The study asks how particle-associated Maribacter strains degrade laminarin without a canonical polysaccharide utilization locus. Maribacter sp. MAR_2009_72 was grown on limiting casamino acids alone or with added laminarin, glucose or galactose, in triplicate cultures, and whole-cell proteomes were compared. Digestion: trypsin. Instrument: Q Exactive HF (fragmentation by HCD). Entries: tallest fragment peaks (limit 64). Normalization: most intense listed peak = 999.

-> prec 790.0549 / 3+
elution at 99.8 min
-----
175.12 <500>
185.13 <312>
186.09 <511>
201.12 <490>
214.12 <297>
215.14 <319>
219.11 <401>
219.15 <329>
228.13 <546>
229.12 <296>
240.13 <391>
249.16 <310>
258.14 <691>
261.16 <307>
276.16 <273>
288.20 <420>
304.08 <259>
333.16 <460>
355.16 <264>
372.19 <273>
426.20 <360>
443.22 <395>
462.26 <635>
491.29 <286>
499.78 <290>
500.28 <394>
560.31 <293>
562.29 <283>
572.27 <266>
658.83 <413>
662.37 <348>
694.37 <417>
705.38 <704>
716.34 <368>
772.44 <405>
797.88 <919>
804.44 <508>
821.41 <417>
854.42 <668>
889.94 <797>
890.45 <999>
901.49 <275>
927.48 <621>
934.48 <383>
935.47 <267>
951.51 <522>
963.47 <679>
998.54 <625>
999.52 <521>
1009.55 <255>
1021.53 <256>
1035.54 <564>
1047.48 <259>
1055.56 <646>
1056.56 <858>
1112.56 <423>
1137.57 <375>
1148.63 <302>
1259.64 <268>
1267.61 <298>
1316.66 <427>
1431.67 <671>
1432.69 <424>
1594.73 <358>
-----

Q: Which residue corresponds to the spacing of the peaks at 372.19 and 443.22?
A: Spacing 71.03 -> alanine (A), residue mass 71.04.

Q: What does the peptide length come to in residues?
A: Peptide length = 22 residues.

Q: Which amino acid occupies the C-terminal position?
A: K (lysine).

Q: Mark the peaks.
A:
ion	m/z
y2	276.16
y4	462.26
y6	662.37
y8	927.48
y9	998.54
y10	1112.56
y11	1259.64
y12	1316.66
y12^2	658.83
y13	1431.67
y13^2	716.34
y14	1594.73
y14^2	797.88
y15^2	854.42
y16^2	889.94
y17^2	963.47
b3	258.14
b4	372.19
b5	443.22
y19-17^2	1047.48
b3-18	240.13
b4-17	355.16
b5-17	426.20
b6-18	572.27
internal AL	185.13
internal NA	186.09
internal TV	201.12
internal VN	214.12
internal AF	219.11
internal VE	229.12
internal NAF	333.16
y16^2 iso1	890.45

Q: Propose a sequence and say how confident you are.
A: TGVNAFALYDGFNAHQTVSVEK (confidence 99%)

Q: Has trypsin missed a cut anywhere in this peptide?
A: None were missed.

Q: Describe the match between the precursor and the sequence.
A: Taking 790.0571 as the calculated m/z, the error equals -2.8 ppm.

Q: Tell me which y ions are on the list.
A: y2, y4, y6, y8, y9, y10, y11, y12, y13, y14, y15, y16 and y17.